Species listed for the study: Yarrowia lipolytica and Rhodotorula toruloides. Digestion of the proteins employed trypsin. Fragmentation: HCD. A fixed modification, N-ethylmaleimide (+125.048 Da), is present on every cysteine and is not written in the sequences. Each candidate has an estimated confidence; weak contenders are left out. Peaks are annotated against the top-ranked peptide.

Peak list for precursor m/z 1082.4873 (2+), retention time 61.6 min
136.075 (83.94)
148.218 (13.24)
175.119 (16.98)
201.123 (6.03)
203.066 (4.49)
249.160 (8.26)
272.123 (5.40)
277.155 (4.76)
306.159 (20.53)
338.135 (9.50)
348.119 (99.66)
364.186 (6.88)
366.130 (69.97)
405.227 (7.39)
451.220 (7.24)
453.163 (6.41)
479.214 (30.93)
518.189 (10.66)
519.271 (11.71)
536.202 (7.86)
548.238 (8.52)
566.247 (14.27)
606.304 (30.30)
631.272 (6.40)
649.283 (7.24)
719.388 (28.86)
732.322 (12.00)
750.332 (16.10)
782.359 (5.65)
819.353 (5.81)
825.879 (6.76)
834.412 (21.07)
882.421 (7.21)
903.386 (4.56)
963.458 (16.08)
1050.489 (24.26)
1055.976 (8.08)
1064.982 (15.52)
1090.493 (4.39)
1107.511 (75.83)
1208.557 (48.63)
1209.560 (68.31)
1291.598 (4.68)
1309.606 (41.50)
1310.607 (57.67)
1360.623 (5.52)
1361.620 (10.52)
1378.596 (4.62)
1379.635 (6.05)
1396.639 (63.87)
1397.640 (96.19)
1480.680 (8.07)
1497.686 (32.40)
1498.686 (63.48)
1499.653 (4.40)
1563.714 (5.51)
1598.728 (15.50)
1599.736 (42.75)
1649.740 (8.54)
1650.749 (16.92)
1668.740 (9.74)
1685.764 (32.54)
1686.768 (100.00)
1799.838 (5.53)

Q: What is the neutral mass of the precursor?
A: The calculation (m/z − 1.00728) × 2 returns 2162.960 Da.

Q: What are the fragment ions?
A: 136.075 (Y immonium), 175.119 (y1), 201.123 (internal-IS), 203.066 (b2), 249.160 (internal-YI-28), 277.155 (internal-YI), 306.159 (y2), 338.135 (a3), 348.119 (b3-18), 364.186 (internal-SYI), 366.130 (b3), 405.227 (y3), 451.220 (a4), 479.214 (b4), 519.271 (y4), 548.238 (b5-18), 566.247 (b5), 606.304 (y5), 649.283 (b6-18), 719.388 (y6), 750.332 (b7-18), 834.412 (y7), 963.458 (y8), 1050.489 (y9), 1090.493 (y10-17), 1107.511 (y10), 1208.557 (y11), 1209.560 (y11 M+1), 1291.598 (y12-18), 1309.606 (y12), 1310.607 (y12 M+1), 1396.639 (y13), 1397.640 (y13 M+1), 1497.686 (y14), 1598.728 (y15), 1668.740 (y16-17), 1685.764 (y16)

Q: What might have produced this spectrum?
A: DSYISTTSTTGSEDLSNVMR
ID confidence: near certain, 99%
Lower-ranked matches: none close

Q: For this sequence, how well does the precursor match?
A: Compared with the calculated m/z (1082.4892), the error amounts to -1.7 ppm.